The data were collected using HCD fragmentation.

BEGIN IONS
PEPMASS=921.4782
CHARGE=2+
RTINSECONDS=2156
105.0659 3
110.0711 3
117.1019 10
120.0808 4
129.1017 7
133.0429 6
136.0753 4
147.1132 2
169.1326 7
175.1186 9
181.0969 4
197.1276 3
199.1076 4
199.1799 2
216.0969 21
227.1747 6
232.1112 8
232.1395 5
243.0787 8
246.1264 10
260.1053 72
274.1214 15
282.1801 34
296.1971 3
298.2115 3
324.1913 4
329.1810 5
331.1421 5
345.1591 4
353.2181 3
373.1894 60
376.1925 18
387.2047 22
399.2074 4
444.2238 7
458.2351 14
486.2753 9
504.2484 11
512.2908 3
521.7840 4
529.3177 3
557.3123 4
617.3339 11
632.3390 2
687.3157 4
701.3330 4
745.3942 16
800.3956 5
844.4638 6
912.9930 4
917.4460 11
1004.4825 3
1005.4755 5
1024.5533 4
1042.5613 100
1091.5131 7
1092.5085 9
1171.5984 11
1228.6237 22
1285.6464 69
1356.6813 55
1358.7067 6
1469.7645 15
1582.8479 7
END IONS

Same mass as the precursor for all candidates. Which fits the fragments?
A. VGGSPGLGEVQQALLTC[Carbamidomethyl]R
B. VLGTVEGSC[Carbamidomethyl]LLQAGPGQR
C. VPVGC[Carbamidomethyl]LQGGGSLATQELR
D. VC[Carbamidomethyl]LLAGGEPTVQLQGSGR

(D)

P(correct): 99%
Peak assignments: 133.0429 = imm(C(cam)), 175.1186 = y1, 181.0969 = int(PT-H2O), 199.1076 = int(PT), 199.1799 = int(LL-CO), 227.1747 = int(LL), 232.1112 = a2, 232.1395 = y2, 246.1264 = int(C[Carbamidomethyl]L-CO), 260.1053 = b2, 274.1214 = int(C[Carbamidomethyl]L), 298.2115 = int(LLA), 329.1810 = int(TVQ), 373.1894 = b3, 376.1925 = y4, 387.2047 = int(C[Carbamidomethyl]LL), 486.2753 = b4, 504.2484 = y5, 521.7840 = y10^2, 529.3177 = a5, 557.3123 = b5, 617.3339 = y6, 745.3942 = y7, 800.3956 = b8, 844.4638 = y8, 1024.5533 = y10-H2O, 1042.5613 = y10, 1171.5984 = y11, 1228.6237 = y12, 1285.6464 = y13, 1356.6813 = y14, 1469.7645 = y15, 1582.8479 = y16